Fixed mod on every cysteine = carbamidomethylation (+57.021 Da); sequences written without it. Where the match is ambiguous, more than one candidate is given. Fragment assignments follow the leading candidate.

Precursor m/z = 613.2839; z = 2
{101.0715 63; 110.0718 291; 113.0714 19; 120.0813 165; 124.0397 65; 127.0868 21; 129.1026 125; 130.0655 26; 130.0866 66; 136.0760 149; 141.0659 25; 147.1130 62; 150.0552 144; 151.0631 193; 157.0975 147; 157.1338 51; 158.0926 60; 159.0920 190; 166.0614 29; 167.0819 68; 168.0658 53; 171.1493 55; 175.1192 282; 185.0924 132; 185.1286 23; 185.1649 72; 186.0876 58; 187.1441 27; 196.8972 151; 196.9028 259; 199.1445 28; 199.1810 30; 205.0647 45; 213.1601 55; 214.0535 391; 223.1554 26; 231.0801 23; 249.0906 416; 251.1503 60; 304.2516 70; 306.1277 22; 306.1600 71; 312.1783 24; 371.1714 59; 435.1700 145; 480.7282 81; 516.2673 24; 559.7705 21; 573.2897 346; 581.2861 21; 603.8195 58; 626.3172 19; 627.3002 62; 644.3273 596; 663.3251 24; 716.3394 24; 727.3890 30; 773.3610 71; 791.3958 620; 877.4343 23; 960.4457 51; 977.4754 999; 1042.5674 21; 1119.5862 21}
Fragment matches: 110.0718 [imm(H)]; 120.0813 [imm(F)]; 158.0926 [y_1-NH3+]; 159.0920 [imm(W)]; 175.1192 [y_1+]; 185.0924 [b_2-CH4SO+]; 186.0876 [int(AGG)]; 231.0801 [b_2-H2O+]; 249.0906 [b_2+]; 312.1783 [y_2+]; 371.1714 [b_3-CH4SO+]; 435.1700 [b_3+]; 480.7282 [y_8-NH3++]; 516.2673 [y_4+]; 573.2897 [y_5+]; 581.2861 [prec-CH4SO++]; 627.3002 [y_6-NH3+]; 644.3273 [y_6+]; 791.3958 [y_7+]; 960.4457 [y_8-NH3+]; 977.4754 [y_8+]
Call: TM(+15.99)WFAGGFHR
Est. probability: 0.99
Mods: oxidation on M2
Precursor mass error: +2.8 ppm
Share of listed intensity explained: 61%
Bond coverage: 7 of 9
Protein: Lysophosphatidylcholine acyltransferase 1 (LPCAT1, Q8NF37)
Location: 105-114
Protein's organism: Homo sapiens
Observed mass: 1224.553 Da

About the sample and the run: Source organism: Homo sapiens. Recorded for this sample: strain: HEK293; material: cells; fraction: 13. enzyme=trypsin. Fragmentation mode: HCD.